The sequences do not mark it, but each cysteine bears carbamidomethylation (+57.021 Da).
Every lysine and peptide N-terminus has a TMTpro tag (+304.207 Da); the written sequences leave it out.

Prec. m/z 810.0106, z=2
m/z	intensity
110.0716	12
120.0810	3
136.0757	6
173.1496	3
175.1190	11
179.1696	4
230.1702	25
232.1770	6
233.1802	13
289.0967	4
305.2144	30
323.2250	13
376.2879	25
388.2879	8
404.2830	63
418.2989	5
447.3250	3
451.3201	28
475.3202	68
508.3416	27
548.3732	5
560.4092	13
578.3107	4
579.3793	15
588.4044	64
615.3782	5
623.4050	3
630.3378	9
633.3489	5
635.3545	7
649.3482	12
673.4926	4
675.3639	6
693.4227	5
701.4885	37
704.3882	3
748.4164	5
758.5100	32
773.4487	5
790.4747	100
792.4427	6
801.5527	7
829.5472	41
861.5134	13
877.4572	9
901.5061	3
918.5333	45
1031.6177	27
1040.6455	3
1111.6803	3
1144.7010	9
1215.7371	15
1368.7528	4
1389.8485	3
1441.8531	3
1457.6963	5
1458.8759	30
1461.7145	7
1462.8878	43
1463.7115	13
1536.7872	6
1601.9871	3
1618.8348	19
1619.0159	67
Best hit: VAIIGAPNAGK
Reliability: very high, 99%
Competing matches: none
Chemical formula: C61[13C]14H129N15[15N]4O19 | Precursor mass error: +0.2 ppm | Bond coverage: 10 of 10 | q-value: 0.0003 | Precursor neutral mass: 1618.007 Da
Labelled peaks:
- 305.21: tag ion
- 376.29: a1
- 404.28: b1
- 447.33: a2
- 451.32: y1
- 475.32: b2
- 508.34: y2
- 560.41: a3
- 579.38: y3
- 588.40: b3
- 673.49: a4
- 693.42: y4
- 701.49: b4
- 758.51: b5
- 773.45: y5-NH3
- 790.47: y5
- 801.55: a6
- 829.55: b6
- 861.51: y6
- 901.51: y7-NH3
- 918.53: y7
- 1031.62: y8
- 1040.65: b8
- 1111.68: b9
- 1144.70: y9
- 1215.74: y10
- 1619.02: precursor

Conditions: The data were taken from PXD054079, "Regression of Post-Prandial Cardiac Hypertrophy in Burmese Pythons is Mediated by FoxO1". Derived from Python bivittatus. Experimental condition: material: heart ventricle tissue; mixed: pooled feeding timepoints (TMT multiplex). The digest was prepared with trypsin. Spectra from Q Exactive HF-X. Fragments with a clear isotope pattern were recalculated as singly charged ions.